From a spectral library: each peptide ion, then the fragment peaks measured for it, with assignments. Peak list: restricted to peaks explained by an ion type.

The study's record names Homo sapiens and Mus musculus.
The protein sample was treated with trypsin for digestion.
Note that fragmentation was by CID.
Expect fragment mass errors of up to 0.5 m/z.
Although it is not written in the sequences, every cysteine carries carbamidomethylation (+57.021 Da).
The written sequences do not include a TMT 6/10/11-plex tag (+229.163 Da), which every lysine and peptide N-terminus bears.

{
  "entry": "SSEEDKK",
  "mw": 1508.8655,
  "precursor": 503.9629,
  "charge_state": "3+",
  "mass": [367.2,424.8,533.2,567.7,597.3,662.3,777.4],
  "h": [100,14,5,6,11,14,55],
  "ann": ["y2++","y3++","b3+","b6++","y6++","b4+","b5+"]
}
Probability correct: 95%

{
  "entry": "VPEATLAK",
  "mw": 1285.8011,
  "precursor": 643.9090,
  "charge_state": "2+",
  "mass": [301.2,329.2,376.2,447.2,555.2,556.3,560.2,626.3,627.4,634.9,661.3,727.3,732.4,733.4,840.3,940.6,958.9],
  "h": [13,28,5,5,5,1,4,3,1,4,4,2,8,1,2,2,100],
  "ann": ["a1+","b1+","y1+","y2+","b3+","b3+ isotope","y3+","b4+","b4+ isotope","prec-H2O++","y4+","b5+","y5+","y5+ isotope","b6+","y7-H2O+","y7+"]
}
Probability correct: 99%

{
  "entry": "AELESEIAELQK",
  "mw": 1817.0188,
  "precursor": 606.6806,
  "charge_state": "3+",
  "mass": [376.2,377.2,501.3,504.2,505.2,530.2,536.9,617.4,657.9,672.0,817.3,888.2,1001.5,1002.3,1201.4],
  "h": [42,8,24,44,7,4,37,10,100,19,4,7,11,5,6],
  "ann": ["y1+","y1+ isotope","b7++","y2+","y2+ isotope","y7++","b8++","y3+","b10++","b4+","y5+","b6+","b7+","b7+ isotope","b9+"]
}
Probability correct: 99%